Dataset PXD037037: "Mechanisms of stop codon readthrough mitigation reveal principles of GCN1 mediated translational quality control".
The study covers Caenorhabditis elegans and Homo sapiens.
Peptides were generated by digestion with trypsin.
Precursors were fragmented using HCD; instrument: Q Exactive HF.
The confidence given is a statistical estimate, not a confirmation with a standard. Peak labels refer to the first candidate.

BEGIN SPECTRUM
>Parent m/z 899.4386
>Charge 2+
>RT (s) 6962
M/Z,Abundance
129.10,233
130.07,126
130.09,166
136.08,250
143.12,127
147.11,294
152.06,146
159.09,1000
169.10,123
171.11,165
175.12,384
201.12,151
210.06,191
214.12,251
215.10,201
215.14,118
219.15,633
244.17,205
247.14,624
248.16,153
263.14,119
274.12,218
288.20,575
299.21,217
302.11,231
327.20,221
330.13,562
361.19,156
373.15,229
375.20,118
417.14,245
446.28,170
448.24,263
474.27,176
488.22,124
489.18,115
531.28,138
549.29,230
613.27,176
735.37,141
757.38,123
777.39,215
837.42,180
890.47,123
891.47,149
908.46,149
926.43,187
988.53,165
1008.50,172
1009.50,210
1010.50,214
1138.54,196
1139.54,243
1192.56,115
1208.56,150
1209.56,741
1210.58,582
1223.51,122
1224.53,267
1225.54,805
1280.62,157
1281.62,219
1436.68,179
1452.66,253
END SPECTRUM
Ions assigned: no assignments
Call: not identified